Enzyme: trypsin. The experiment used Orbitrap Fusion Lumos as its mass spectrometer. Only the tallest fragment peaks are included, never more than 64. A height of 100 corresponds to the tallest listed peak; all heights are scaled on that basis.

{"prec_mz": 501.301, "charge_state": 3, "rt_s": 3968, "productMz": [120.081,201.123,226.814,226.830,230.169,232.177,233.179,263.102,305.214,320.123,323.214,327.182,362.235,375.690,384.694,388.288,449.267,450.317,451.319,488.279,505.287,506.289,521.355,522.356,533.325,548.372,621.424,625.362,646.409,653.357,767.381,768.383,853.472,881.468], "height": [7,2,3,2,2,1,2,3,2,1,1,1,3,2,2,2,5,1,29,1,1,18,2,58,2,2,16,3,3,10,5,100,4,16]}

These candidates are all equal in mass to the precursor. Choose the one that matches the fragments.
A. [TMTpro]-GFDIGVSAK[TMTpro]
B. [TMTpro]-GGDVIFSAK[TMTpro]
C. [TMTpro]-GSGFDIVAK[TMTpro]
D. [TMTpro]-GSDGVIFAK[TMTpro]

Option C.

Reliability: almost certain
Matched peaks: 120.081: F immonium; 263.102: internal-FD; 305.214: cleaved tag; 320.123: internal-GFD; 362.235: b(1); 449.267: b(2); 451.319: y(1); 488.279: b(3)-H2O; 506.289: b(3); 522.356: y(2); 621.424: y(3); 625.362: a(4); 653.357: b(4); 768.383: b(5); 853.472: a(6); 881.468: b(6)